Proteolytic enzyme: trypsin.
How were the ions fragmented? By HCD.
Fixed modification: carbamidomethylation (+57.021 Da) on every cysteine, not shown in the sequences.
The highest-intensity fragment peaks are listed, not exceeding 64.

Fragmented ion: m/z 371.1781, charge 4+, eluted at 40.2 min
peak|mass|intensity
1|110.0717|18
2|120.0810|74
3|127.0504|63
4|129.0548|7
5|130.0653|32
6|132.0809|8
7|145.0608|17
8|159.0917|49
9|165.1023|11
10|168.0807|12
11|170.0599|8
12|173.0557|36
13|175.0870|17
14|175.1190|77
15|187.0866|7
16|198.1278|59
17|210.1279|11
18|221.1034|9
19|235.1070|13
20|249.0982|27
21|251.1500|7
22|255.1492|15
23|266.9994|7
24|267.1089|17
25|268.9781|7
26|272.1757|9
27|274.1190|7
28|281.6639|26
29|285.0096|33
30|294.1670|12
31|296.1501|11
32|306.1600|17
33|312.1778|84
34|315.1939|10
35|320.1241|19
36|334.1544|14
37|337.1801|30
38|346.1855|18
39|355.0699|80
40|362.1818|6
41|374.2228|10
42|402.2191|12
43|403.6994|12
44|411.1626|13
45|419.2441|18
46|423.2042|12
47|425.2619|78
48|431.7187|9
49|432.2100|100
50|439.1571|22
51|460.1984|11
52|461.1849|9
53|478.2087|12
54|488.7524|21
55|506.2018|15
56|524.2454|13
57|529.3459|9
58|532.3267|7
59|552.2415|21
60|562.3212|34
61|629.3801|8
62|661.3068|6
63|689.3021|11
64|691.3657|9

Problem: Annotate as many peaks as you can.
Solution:
mz,ion
175.1190,y1
312.1778,y2
425.2619,y3
562.3212,y4
281.6639,y4^2+
691.3657,y5
346.1855,y5^2+
403.6994,y6^2+
432.2100,y7^2+
488.7524,y8^2+
173.0557,b2
320.1241,b3
506.2018,b4
294.1670,y2-H2O
337.1801,y5-H2O^2+
423.2042,y7-H2O^2+
145.0608,a2
478.2087,a4
249.0982,internal-EH-H2O
251.1500,internal-HI
267.1089,internal-EH
306.1600,internal-FW-CO
334.1544,internal-FW
439.1571,internal-GN[Deamidated]EH
110.0717,imm(H)
120.0810,imm(F)
159.0917,imm(W)

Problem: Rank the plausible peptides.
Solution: GDFWLGN[Deamidated]EHIHR
Conf.: very strong, 99%

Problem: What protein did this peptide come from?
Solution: Angiopoietin-related protein 7 (ANGPTL7, O43827), residues 200 to 211.

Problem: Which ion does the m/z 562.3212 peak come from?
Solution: The signal at m/z 562.3212 corresponds to y4, namely the last 4 residues (HIHR), charge 1+.